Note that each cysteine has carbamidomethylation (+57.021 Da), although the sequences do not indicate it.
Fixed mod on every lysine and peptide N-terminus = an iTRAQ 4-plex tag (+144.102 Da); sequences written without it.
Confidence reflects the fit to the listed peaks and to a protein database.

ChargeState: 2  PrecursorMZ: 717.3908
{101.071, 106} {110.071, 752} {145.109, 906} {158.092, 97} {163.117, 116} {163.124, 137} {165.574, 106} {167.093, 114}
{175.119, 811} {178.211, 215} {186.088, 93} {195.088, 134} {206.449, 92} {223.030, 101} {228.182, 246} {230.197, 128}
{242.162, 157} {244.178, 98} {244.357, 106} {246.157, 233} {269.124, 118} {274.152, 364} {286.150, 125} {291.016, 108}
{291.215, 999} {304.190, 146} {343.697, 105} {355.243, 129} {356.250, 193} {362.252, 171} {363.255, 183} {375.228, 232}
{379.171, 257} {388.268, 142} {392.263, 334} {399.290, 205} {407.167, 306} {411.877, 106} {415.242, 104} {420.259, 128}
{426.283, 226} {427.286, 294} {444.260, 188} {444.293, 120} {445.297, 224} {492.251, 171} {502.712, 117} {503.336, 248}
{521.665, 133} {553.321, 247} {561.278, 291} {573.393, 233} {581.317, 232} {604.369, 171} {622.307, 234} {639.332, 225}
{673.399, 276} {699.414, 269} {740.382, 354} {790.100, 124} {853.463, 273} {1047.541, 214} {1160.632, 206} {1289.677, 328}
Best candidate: ELGHLTHQQAR
Probability correct: 99%
Could also be: nothing close
Modified residues: only the fixed ones | Theoretical neutral mass: 1432.7657 Da | Precursor error: +0.9 ppm | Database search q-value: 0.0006 | Neutral mass: 1432.767 Da
Marked peaks:
{101.071, 106}[Q immonium] {110.071, 752}[H immonium] {145.109, 906}[tag ion] {158.092, 97}[y1-NH3+] {163.117, 116}[?] {163.124, 137}[?] {165.574, 106}[?] {167.093, 114}[?]
{175.119, 811}[y1+] {178.211, 215}[?] {186.088, 93}[?] {195.088, 134}[?] {206.449, 92}[?] {223.030, 101}[?] {228.182, 246}[?] {230.197, 128}[?]
{242.162, 157}[?] {244.178, 98}[?] {244.357, 106}[?] {246.157, 233}[y2+] {269.124, 118}[?] {274.152, 364}[b1+] {286.150, 125}[?] {291.016, 108}[?]
{291.215, 999}[?] {304.190, 146}[?] {343.697, 105}[?] {355.243, 129}[?] {356.250, 193}[?] {362.252, 171}[?] {363.255, 183}[?] {375.228, 232}[?]
{379.171, 257}[?] {388.268, 142}[?] {392.263, 334}[?] {399.290, 205}[?] {407.167, 306}[?] {411.877, 106}[?] {415.242, 104}[?] {420.259, 128}[?]
{426.283, 226}[?] {427.286, 294}[?] {444.260, 188}[b3+] {444.293, 120}[?] {445.297, 224}[?] {492.251, 171}[?] {502.712, 117}[?] {503.336, 248}[?]
{521.665, 133}[?] {553.321, 247}[a4+] {561.278, 291}[?] {573.393, 233}[?] {581.317, 232}[b4+] {604.369, 171}[?] {622.307, 234}[y5-NH3+] {639.332, 225}[y5+]
{673.399, 276}[?] {699.414, 269}[?] {740.382, 354}[y6+] {790.100, 124}[?] {853.463, 273}[y7+] {1047.541, 214}[y9+] {1160.632, 206}[y10+] {1289.677, 328}[?]

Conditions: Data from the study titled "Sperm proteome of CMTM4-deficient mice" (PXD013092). Source organism: Mus musculus. Proteins were cut into peptides with trypsin. Data were collected on Q Exactive.